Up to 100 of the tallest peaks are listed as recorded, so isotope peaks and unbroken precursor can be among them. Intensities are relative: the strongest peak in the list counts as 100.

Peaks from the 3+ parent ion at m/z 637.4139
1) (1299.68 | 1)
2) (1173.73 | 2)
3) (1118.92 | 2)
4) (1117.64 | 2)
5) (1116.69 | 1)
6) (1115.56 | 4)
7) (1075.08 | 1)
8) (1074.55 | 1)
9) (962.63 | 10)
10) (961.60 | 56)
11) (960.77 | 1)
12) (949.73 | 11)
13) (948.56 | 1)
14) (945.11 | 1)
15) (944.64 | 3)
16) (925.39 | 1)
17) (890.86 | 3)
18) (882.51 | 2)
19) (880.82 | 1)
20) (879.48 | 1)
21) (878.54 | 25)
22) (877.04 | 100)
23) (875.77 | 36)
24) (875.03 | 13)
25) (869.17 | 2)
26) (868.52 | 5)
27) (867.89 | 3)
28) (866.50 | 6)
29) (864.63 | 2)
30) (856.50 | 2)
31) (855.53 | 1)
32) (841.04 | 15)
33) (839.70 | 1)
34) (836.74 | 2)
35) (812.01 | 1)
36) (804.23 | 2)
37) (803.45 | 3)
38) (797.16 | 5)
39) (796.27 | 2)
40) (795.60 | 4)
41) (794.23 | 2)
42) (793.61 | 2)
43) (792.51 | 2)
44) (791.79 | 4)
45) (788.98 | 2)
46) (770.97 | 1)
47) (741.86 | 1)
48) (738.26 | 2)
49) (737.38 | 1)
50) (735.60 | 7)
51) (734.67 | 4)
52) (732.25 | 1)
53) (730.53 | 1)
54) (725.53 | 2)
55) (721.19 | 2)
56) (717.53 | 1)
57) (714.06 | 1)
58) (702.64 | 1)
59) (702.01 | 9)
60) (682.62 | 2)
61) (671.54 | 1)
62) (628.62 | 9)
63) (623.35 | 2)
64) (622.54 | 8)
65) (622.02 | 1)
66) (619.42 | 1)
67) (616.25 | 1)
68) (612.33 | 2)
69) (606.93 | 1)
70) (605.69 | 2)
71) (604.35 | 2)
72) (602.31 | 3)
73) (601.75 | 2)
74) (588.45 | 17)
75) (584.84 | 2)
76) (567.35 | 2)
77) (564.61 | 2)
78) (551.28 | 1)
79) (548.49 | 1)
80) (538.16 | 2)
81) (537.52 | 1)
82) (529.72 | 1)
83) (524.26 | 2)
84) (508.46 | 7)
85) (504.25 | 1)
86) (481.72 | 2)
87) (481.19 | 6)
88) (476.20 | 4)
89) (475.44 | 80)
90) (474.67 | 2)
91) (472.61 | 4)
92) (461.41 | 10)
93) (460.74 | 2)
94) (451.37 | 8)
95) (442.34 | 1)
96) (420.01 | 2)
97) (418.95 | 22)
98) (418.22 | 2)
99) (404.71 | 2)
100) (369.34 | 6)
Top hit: (tmtpro)-K(tmtpro)VIPELNGK(tmtpro)
How sure: firm, 99%
Runners-up: none
Mods: a TMTpro tag on the N-terminus, a TMTpro tag on K1 and a TMTpro tag on K9; Error: +0.9 ppm; Bonds covered: 7 of 8; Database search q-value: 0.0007; Observed mass: 1909.220 Da; Peptide ends: one end was not made by the enzyme; Stretches of unproven order: P4-E5
Assignments: 451.37 -> y1 +K(tmtpro); 508.46 -> y2 +G; 622.54 -> y3 +N; 735.60 -> y4 +L; 961.60 -> y6 +PE; 1173.73 -> y8 +VI; 369.34 -> b1++ +(tmtpro)-K(tmtpro); 836.74 -> b2 +V; 418.95 -> b2++; 949.73 -> b3 +I; 475.44 -> b3++; 588.45 -> b5++ +PE; 702.01 -> b7++ +LN; 944.64 -> y6-NH3; 623.35 -> y3 M+1; 962.63 -> y6 M+1

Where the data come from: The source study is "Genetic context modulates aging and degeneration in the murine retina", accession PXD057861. Sample source (organism): Mus musculus. Half retinas extracted in methanol:acetonitrile:water, protein pellets resolubilized, reduced, alkylated, trypsin digested, C18 cleaned, TMTpro 16-plex labelled with pooled carrier; nanoLC 180 min on Orbitrap Eclipse with FAIMS, SPS MS3 real-time search, positive mode. Experimental condition: material: retina; mixed conditions: nine mouse strains at 4, 12 and 18 months, both sexes, plus pooled carrier channel. The digestion used trypsin. Acquisition: CID on Orbitrap Eclipse. Fragment m/z values are accurate only to about 0.5.